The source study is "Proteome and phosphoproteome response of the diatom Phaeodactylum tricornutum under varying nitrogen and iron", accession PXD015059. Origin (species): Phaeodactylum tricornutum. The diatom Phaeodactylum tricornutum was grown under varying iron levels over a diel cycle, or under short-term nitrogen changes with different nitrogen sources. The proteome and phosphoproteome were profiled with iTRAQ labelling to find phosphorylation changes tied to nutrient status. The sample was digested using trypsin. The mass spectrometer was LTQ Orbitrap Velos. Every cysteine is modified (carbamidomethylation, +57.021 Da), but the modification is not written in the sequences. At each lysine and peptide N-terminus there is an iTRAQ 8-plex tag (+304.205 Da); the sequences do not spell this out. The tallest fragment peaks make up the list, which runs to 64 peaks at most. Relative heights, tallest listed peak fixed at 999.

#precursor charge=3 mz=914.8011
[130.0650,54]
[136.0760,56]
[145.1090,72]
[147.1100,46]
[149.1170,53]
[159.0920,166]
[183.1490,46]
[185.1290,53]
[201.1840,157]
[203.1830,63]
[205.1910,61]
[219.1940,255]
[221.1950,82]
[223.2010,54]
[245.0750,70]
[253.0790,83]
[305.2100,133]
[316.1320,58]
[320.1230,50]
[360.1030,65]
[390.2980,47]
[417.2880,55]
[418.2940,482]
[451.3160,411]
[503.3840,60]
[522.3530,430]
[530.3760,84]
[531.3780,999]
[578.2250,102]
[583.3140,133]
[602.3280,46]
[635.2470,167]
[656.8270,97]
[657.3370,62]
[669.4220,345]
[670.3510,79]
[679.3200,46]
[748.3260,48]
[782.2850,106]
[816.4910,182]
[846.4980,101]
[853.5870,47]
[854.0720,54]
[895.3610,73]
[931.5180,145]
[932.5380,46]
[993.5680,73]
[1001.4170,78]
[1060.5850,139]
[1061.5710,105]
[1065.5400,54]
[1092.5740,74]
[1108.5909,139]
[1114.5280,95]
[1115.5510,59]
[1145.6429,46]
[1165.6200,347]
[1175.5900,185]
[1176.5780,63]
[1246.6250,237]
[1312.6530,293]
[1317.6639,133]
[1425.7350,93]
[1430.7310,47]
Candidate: LLPW[Dioxidation]FDGM[Oxidation]LAADEDFFAK
Match confidence: fairly high, 90%
Modified residues: dioxidation on W4 and oxidation on M8
Monoisotopic mass: 2741.3872 Da
Protein match: fructose-bisphosphate aldolase (Fba3, B7G4R3)
Taxon: Phaeodactylum tricornutum
Observed mass: 2741.381 Da
What each peak is: 531.3780: b2, 418.2940: b1, 522.3530: y2, 451.3160: y1, 1165.6200: b7, 669.4220: y3, 1312.6530: b8, 1246.6250: y8, 1175.5900: y7, 816.4910: y4, 635.2470: internal PW[Dioxidation]FDG, 159.0920: imm W, 931.5180: y5, 1108.5909: b6, 1317.6639: y9, 305.2100: cleaved tag, 578.2250: internal PW[Dioxidation]FD, 846.4980: b4, 1425.7350: b9, 993.5680: b5, 245.0750: internal DE, 360.1030: internal DED, 503.3840: a2, 185.1290: internal LA, 320.1230: internal FDG, 390.2980: a1, 1430.7310: y10